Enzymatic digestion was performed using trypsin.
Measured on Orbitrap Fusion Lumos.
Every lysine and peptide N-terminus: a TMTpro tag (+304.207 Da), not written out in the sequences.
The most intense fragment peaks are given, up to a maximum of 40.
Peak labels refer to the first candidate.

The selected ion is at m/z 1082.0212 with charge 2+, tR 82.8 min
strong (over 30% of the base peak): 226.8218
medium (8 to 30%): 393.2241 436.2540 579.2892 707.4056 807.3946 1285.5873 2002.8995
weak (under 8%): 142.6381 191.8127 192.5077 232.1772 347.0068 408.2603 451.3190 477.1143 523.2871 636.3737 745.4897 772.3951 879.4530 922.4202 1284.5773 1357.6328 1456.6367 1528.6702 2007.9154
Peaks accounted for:
* 393.2241 = y3+
* 408.2603 = a1+
* 436.2540 = b1+
* 523.2871 = b2+
* 579.2892 = y5+
* 636.3737 = b3+
* 707.4056 = b4+
* 807.3946 = y7+
* 879.4530 = b6+
* 922.4202 = y8+
* 1284.5773 = y12+
* 1285.5873 = y12+ isotope
* 1456.6367 = y14+
Interpretation: MSLAGDFSGADIDADAFR
Match probability: 99%
Also possible: nothing close
Formula: C87[13C]7H144N22[15N]2O32S
Calculated mass: 2162.0275 Da
Share of listed intensity explained: 44%
Cleavages seen: 9 of 17
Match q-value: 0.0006